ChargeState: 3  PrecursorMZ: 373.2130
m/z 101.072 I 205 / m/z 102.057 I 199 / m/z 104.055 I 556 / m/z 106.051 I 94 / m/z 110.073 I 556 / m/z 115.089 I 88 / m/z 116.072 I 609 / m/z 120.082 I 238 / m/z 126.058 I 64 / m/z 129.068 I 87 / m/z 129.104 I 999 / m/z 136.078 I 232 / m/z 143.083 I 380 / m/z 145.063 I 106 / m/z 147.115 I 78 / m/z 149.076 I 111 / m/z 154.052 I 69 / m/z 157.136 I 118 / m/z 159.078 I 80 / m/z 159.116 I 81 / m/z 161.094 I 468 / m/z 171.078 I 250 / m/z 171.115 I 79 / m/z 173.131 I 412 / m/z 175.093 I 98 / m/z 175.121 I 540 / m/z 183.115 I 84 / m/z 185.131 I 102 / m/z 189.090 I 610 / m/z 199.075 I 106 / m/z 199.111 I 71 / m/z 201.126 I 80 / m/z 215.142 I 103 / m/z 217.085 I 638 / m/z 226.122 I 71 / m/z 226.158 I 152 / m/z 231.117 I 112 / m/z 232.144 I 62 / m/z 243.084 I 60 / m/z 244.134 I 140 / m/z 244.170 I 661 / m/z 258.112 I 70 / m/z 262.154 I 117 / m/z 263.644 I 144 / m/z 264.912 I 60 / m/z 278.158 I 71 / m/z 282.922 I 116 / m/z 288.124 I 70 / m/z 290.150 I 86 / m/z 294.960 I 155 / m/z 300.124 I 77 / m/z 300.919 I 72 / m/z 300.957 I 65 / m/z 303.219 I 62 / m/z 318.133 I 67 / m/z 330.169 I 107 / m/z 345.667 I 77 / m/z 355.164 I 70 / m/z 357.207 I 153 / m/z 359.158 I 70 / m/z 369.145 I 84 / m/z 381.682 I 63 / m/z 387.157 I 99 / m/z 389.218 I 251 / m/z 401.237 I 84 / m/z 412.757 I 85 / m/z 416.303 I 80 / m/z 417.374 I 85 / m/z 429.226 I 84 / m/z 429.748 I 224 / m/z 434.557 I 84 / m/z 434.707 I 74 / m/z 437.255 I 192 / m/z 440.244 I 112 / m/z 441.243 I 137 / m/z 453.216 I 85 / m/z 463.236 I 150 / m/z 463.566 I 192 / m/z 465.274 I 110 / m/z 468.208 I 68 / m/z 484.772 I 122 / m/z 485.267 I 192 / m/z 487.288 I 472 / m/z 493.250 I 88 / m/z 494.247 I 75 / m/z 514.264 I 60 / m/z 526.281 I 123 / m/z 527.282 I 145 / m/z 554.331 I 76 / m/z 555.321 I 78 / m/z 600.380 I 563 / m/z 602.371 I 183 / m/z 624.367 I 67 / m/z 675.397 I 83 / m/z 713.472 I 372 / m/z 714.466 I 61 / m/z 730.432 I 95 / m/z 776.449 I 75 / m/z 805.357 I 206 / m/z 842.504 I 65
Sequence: STSEIIDKPK (confidence 99%)
Mods: none; Calculated monoisotopic mass: 1116.6027 Da; Mass error: +13.0 ppm; Share of listed intensity explained: 33%; Precursor neutral mass: 1116.617 Da
Interpreted peaks:
mz,ion
129.10,y1-H2O
244.17,y2
189.09,b2
600.38,y5
487.29,y4
161.09,a2
713.47,y6
171.08,b2-H2O
102.06,immonium E
226.16,y2-H2O
465.27,y8^2+
330.17,int SEI
387.16,b4-H2O
412.76,y7-H2O^2+
429.23,b8-NH3^2+
147.12,y1
300.12,int TSE-H2O
258.11,b3-H2O
318.13,int TSE
842.50,y7

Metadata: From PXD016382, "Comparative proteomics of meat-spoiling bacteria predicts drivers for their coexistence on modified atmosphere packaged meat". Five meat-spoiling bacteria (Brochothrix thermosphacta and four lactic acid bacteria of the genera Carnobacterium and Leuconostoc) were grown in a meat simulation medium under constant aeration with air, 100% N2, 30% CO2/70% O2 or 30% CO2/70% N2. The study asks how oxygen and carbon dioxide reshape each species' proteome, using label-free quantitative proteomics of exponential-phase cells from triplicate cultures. Sample conditions: material: bacterial cells; medium: meat simulation medium; time: exponential growth phase. For digestion, trypsin was used. Which instrument and fragmentation? Q Exactive HF-X and HCD.